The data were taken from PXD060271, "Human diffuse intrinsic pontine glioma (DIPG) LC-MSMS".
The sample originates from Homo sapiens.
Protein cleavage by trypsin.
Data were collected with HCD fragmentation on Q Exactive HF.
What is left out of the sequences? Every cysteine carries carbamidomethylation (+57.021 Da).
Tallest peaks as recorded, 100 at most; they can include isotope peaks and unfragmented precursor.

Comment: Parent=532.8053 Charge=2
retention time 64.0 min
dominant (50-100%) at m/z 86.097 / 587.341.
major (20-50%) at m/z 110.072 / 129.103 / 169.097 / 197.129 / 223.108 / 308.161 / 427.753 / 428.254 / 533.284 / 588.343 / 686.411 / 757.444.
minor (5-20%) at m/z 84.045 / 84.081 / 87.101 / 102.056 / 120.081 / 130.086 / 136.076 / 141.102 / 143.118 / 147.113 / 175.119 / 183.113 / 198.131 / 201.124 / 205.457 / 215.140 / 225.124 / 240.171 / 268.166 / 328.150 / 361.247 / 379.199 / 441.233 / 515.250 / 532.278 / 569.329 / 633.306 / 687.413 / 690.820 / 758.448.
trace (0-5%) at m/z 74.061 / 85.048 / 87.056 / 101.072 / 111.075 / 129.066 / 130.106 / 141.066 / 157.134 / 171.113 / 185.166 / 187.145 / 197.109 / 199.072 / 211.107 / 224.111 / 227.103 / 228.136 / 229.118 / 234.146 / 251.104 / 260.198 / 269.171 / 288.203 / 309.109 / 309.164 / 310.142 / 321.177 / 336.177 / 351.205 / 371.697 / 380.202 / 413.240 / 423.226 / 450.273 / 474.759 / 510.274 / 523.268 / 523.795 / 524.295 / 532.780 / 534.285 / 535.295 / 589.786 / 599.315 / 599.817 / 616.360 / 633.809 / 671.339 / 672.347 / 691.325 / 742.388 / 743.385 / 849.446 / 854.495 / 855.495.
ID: [-18.0106]-EVPAVPETLK
Reliability: favoured
Interpreted peaks:
587.34	y5
86.10	imm L/I
169.10	int. PA
427.75	y8²⁺
308.16	b3
197.13	int. VP
686.41	y6
428.25	y8²⁺+i
757.44	y7
588.34	y5+i
129.10	y1-H2O
379.20	b4
183.11	a2
84.08	imm K-NH3
147.11	y1
84.05	a1
268.17	int. VPA
143.12	int. AV-CO
141.10	int. PA-CO
102.06	imm E
328.15	int. PET
361.25	y3
130.09	y1-NH3
215.14	int. TL
758.45	y7+i
87.10	imm L/I+i
687.41	y6+i
198.13	int. VP+i
569.33	y5-H2O
441.23	int. PETL
854.50	y8
171.11	int. AV
74.06	imm T
524.30	precursor-NH3²⁺
260.20	y2
211.11	b2
227.10	int. PE
351.21	a4
187.15	int. TL-CO
309.16	b3+i
269.17	int. VPA+i
855.50	y8+i
310.14	int. PET-H2O
380.20	b4+i
523.80	precursor-H2O²⁺
85.05	a1+i
130.11	y1-H2O+i